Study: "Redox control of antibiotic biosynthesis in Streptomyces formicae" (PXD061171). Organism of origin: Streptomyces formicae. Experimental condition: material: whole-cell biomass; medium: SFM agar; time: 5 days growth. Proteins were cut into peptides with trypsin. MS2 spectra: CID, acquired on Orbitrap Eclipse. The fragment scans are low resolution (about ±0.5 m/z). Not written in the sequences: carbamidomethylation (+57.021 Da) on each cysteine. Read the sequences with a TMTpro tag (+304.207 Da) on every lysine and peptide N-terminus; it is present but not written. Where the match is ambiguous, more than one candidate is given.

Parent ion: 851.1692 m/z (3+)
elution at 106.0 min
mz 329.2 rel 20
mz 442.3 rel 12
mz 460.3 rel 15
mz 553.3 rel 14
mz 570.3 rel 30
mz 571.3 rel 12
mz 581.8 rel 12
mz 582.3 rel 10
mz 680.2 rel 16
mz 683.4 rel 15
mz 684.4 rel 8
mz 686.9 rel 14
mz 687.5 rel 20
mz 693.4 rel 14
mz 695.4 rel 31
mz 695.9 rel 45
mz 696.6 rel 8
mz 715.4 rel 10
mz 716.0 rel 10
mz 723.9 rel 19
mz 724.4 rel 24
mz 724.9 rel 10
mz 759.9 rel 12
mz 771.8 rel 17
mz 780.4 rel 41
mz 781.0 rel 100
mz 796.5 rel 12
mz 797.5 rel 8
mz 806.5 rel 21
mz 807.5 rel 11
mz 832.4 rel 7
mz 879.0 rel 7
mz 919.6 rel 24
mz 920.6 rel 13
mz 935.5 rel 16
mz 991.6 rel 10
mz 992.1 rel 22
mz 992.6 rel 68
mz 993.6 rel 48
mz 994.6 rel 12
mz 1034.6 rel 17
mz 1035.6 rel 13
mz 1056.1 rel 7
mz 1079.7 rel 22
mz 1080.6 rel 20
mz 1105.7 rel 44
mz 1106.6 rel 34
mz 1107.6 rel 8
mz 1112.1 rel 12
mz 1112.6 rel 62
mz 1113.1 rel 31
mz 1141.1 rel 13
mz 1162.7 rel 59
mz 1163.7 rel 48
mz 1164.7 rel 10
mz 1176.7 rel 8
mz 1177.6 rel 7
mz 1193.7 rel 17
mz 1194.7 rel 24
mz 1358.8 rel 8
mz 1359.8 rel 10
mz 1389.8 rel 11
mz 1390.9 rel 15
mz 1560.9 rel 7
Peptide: LAGFLIDAGPVNSPVLLQIGPR
Probability: 99%
Error: -0.0 ppm | Bonds covered: 15 of 21 | Measured neutral mass: 2550.486 Da
Peak assignments: 329.2 y3; 442.3 y4; 460.3 b6^2; 553.3 y5-NH3 or b8^2; 570.3 y5; 571.3 y5+i; 581.8 b9^2; 680.2 b11^2; 683.4 y6; 684.4 y6+i; 693.4 b4; 695.4 y13^2; 724.4 y14^2; 759.9 y15^2; 780.4 b13^2; 796.5 y7; 797.5 y7+i; 806.5 b5; 807.5 b5+i; 879.0 b15^2; 919.6 b6; 920.6 b6+i; 935.5 b16^2; 992.1 b17^2; 992.6 y9; 993.6 y9+i; 1034.6 b7; 1035.6 b7+i; 1056.1 b18^2; 1079.7 y10; 1105.7 b8; 1106.6 b8+i; 1112.6 b19^2; 1141.1 b20^2; 1162.7 b9; 1163.7 b9+i; 1176.7 y11-NH3; 1177.6 y11-NH3+i; 1193.7 y11; 1358.8 b11; 1389.8 y13